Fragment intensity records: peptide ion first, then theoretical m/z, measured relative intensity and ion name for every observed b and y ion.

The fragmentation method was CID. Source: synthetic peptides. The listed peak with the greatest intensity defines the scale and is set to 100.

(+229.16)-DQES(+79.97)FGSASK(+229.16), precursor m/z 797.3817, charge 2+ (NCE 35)
(345.197 53) b1+
(376.276 100) y1+
(413.237 4) y6++
(463.308 30) y2+
(473.256 46) b2+
(534.345 40) y3+
(561.258 8) y8++
(602.298 73) b3+
(621.377 22) y4+
(625.287 12) y9++
(678.398 58) y5+
(769.297 40) b4+
(825.467 88) y6+
(916.365 6) b5+
(973.387 11) b6+
(992.465 30) y7+
(1060.419 5) b7+
(1121.508 18) y8+
(1131.456 6) b8+
(1218.488 32) b9+
(1249.566 3) y9+

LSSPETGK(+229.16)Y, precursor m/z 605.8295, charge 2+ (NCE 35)
(505.771 100) y7++
(514.251 4) b5+
(515.293 27) b8++
(539.339 4) y2+
(549.287 4) y8++
(596.361 14) y3+
(697.408 20) y4+
(826.451 2) y5+
(923.504 6) y6+

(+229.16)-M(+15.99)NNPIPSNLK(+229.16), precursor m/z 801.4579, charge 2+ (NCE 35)
(376.276 25) y1+
(605.291 50) b3+
(815.428 75) b5+
(997.624 100) y7+

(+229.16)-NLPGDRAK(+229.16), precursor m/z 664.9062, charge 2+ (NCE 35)
(344.213 44) b1+
(359.724 4) y4++
(376.276 18) y1+
(436.761 13) y6++
(441.753 4) b6++
(447.313 13) y2+
(457.297 44) b2+
(477.272 4) b7++
(493.303 10) y7++
(554.350 2) b3+
(603.414 100) y3+
(611.371 6) b4+
(718.441 2) y4+
(726.398 100) b5+
(775.462 4) y5+
(872.515 75) y6+
(882.500 6) b6+
(953.537 8) b7+
(985.599 20) y7+

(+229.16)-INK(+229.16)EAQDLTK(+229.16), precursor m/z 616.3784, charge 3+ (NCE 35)
(343.254 8) b1+
(376.276 17) y1+
(407.781 7) b3++
(417.250 1) y5++
(457.297 5) b2+
(472.302 45) b4++
(477.323 25) y2+
(507.821 31) b5++
(517.290 1) y7++
(571.850 42) b6++
(590.407 79) y3+
(629.364 100) b7++
(685.906 26) b8++
(695.919 6) y8++
(705.434 19) y4+
(736.430 10) b9++
(752.940 36) y9++
(814.555 1) b3+
(833.493 11) y5+
(904.530 15) y6+
(943.598 2) b4+
(1014.635 3) b5+
(1033.573 3) y7+
(1257.720 2) b7+

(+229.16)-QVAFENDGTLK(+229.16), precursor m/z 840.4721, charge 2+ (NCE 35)
(358.229 8) b1+
(376.276 100) y1+
(438.753 3) y6++
(457.297 21) b2+
(489.360 49) y2+
(528.334 33) b3+
(576.809 3) y8++
(590.407 23) y3+
(612.327 3) y9++
(647.429 72) y4+
(661.861 3) y10++
(675.403 10) b4+
(762.456 36) y5+
(804.445 21) b5+
(876.499 44) y6+
(918.488 8) b6+
(1005.541 38) y7+
(1033.515 44) b7+
(1090.537 21) b8+
(1152.610 44) y8+
(1191.584 36) b9+
(1223.647 54) y9+
(1304.668 54) b10+
(1322.715 44) y10+

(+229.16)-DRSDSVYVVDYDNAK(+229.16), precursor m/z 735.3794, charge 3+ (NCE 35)
(345.197 2) b1+
(352.182 11) b4++
(376.276 14) y1+
(395.698 2) b5++
(445.232 5) b6++
(447.313 9) y2+
(477.740 1) y6++
(526.764 24) b7++
(527.274 2) y7++
(561.356 21) y3+
(576.298 24) b8++
(576.809 18) y8++
(588.330 2) b3+
(625.833 19) b9++
(658.340 4) y9++
(676.383 18) y4+
(683.346 100) b10++
(703.357 21) b4+
(707.874 12) y10++
(751.390 1) y11++
(764.878 9) b11++
(790.389 1) b5+
(808.904 2) y12++
(822.391 37) b12++
(839.446 28) y5+
(879.413 6) b13++
(889.458 2) b6+
(914.931 15) b14++
(930.470 5) y14++
(954.473 19) y6+
(1052.521 6) b7+
(1053.541 13) y7+
(1151.589 5) b8+
(1152.610 4) y8+
(1250.658 3) b9+
(1315.673 2) y9+
(1365.685 2) b10+
(1501.774 3) y11+

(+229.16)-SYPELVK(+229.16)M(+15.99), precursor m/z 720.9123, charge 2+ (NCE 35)
(317.202 20) b1+
(480.266 51) b2+
(481.283 9) y6++
(523.311 12) y2+
(562.815 7) y7++
(577.318 3) b3+
(622.380 10) y3+
(638.389 100) b7++
(706.361 22) b4+
(735.464 8) y4+
(819.445 15) b5+
(864.506 2) y5+
(918.513 20) b6+
(961.559 54) y6+
(1124.622 11) y7+

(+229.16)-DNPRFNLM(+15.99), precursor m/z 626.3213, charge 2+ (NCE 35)
(279.137 8) y2+
(345.197 100) b1+
(348.679 3) y5++
(356.701 20) b4++
(393.180 3) y3+
(430.235 7) b5++
(459.240 50) b2+
(487.256 43) b6++
(540.249 7) y4+
(543.798 73) b7++
(556.293 8) b3+
(696.350 9) y5+
(712.394 9) b4+
(793.403 30) y6+
(859.462 3) b5+
(907.445 62) y7+
(973.505 7) b6+
(1086.589 10) b7+